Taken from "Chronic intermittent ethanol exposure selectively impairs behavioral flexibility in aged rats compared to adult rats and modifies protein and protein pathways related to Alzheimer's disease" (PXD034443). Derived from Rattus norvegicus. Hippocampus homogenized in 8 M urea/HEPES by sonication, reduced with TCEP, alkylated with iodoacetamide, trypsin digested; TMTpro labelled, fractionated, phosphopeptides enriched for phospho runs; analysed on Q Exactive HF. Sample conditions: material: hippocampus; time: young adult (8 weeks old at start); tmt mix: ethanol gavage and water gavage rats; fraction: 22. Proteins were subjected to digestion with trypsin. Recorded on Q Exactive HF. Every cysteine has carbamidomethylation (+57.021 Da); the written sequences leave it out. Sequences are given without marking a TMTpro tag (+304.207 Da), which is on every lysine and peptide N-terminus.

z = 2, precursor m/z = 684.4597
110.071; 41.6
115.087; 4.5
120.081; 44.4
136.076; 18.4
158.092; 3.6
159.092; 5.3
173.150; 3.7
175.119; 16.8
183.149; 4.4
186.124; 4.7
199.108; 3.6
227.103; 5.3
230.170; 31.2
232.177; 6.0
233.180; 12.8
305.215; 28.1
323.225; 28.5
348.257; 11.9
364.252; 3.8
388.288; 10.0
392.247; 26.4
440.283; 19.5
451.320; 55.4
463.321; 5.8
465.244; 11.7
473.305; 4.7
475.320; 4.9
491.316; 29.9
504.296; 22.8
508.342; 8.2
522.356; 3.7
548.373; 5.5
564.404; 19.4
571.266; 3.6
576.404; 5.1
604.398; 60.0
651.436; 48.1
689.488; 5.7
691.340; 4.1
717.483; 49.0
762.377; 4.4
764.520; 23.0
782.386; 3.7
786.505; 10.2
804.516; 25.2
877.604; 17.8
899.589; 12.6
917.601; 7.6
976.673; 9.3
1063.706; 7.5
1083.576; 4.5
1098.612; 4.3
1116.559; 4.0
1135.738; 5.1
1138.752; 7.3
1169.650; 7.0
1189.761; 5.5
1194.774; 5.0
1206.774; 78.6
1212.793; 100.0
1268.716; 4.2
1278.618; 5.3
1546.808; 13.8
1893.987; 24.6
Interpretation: SVLISLK
Confidence: 0.50
Alternatives: SVIISIK [0.50]
Neutral mass: 1366.905 Da
Marked peaks under the best match: 305.215 = intact tag, 364.252 = a1, 392.247 = b1, 451.320 = y1, 463.321 = a2, 473.305 = b2-H2O, 491.316 = b2, 564.404 = y2, 576.404 = a3, 604.398 = b3, 651.436 = y3, 689.488 = a4, 717.483 = b4, 764.520 = y4, 786.505 = b5-H2O, 804.516 = b5, 877.604 = y5, 899.589 = b6-H2O, 917.601 = b6, 976.673 = y6